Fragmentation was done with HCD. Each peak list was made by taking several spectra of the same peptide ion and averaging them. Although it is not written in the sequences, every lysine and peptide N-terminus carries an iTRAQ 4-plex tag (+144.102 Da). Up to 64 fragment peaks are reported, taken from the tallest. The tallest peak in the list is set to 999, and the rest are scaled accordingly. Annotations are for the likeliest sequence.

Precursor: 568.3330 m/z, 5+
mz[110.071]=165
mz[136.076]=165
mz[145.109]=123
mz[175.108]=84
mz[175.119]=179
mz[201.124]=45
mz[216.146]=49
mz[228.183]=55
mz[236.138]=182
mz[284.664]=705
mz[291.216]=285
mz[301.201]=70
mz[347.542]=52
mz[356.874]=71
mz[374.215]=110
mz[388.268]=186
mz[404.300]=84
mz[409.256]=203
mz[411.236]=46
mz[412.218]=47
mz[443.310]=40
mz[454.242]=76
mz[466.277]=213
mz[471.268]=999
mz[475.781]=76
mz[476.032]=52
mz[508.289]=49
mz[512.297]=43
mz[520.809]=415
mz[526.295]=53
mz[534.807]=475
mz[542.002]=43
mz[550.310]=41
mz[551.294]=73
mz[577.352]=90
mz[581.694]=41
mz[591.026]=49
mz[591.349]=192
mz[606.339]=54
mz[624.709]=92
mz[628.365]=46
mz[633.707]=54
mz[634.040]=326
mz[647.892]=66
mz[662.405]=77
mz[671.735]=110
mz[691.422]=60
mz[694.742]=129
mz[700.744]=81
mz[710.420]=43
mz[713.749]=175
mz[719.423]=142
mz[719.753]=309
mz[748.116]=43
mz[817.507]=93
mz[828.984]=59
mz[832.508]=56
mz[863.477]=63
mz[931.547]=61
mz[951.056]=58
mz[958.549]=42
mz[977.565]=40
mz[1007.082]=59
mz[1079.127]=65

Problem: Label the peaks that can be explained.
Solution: 175.119 -> y1 +R; 374.215 -> y3 +AQ; 471.268 -> y4 +P; 236.138 -> y4++; 284.664 -> y5++ +P; 828.984 -> y14++; 216.146 -> b1 +A; 817.507 -> b5; 409.256 -> b5++; 931.547 -> b6 +N; 466.277 -> b6++; 534.807 -> b7++ +H; 356.874 -> b7+++; 591.349 -> b8++ +L; 647.892 -> b9++ +L; 542.002 -> b11+++ +GK; 591.026 -> b12+++ +F; 634.040 -> b13+++ +E; 671.735 -> b14+++ +L; 700.744 -> b15+++ +S; 1079.127 -> b16++ +G; 719.753 -> b16+++; 454.242 -> y4-NH3; 551.294 -> y5-NH3; 526.295 -> b7-NH3++; 201.124 -> LS internal; 443.310 -> LGK internal; 606.339 -> GKFE internal; 662.405 -> KFEL internal; 110.071 -> immonium H; 145.109 -> intact tag

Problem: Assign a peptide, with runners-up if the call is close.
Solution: ALTKDNHLLGKFELSGIPPAQR
ID confidence: near certain
Alternatives: nothing close

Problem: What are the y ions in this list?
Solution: y1, y3, y4, y5 and y14.

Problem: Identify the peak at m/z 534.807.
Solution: m/z 534.807 is assigned as b7++, that is, the first 7 residues (ALTKDNH), charge 2+.

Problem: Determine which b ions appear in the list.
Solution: b1, b5, b6, b7, b8, b9, b11, b12, b13, b14, b15 and b16.